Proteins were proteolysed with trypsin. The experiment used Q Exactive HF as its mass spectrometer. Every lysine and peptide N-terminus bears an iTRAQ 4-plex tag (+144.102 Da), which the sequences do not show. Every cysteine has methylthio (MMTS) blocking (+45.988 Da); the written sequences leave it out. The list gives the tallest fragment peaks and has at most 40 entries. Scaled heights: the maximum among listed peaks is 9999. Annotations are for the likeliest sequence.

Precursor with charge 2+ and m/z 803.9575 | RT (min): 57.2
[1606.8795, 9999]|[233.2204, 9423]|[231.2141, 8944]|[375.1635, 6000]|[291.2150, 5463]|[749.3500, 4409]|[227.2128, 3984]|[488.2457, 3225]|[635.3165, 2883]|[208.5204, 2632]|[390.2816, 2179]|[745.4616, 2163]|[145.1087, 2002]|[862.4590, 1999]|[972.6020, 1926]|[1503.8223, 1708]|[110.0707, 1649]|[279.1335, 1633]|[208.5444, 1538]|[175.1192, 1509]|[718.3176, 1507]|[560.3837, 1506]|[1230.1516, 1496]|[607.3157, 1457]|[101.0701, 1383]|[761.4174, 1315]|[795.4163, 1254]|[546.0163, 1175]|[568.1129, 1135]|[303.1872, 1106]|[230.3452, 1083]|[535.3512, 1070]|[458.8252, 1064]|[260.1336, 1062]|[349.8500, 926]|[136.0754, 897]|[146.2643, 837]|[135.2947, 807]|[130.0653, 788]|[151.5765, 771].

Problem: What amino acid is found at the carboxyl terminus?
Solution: Lysine, i.e. K.

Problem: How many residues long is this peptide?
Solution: Residues: 12.

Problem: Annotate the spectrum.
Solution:
* 291.2150 = y1
* 390.2816 = y2
* 560.3837 = y4
* 745.4616 = y6
* 972.6020 = y8
* 260.1336 = b1
* 375.1635 = b2
* 488.2457 = b3
* 635.3165 = b4
* 749.3500 = b5
* 862.4590 = b6
* 607.3157 = a4
* 145.1087 = cleaved tag

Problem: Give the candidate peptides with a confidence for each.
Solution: DDLFNINAGIVK
ID confidence: high
Also possible: none

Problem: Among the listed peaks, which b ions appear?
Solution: b1, b2, b3, b4, b5 and b6.

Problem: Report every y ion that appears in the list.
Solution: y1, y2, y4, y6 and y8.